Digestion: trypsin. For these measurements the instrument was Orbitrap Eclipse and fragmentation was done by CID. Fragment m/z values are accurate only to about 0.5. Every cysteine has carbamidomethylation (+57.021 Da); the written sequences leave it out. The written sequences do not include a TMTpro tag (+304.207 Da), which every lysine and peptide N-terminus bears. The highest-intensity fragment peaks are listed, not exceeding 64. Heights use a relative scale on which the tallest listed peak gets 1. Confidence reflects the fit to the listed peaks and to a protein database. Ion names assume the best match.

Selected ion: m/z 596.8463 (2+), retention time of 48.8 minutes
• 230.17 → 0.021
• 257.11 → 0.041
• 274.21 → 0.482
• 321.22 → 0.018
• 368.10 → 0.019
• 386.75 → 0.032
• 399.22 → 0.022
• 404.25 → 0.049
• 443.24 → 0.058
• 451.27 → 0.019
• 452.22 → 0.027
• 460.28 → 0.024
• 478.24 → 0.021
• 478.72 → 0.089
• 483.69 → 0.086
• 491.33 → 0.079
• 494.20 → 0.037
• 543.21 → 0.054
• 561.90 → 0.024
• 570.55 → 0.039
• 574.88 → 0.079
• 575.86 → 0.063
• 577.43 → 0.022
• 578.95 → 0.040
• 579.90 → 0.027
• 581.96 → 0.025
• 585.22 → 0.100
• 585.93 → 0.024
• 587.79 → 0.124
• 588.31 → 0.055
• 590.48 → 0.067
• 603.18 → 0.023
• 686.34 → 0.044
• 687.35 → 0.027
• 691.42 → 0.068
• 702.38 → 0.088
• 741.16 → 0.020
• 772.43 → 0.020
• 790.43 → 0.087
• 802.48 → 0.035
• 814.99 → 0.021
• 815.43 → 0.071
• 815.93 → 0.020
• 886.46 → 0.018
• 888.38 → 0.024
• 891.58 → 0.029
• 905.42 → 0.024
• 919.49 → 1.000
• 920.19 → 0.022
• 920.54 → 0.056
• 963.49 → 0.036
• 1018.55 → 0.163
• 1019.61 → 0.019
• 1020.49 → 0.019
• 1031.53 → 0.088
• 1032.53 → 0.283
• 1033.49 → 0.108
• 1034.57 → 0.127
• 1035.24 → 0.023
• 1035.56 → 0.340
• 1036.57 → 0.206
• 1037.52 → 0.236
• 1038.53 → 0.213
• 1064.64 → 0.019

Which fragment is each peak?
257.11: y2-NH3
274.21: y2
491.33: b2
587.79: prec-H2O++
590.48: b3
691.42: b4
702.38: y6
772.43: b5-H2O
790.43: b5
919.49: b6
1018.55: b7
1019.61: b7 M+1

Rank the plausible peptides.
{"GEVTVEVR": 0.99}

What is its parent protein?
Ribosome maturation factor RimM (rimM, A0ABY3WP06), residues 16 to 23.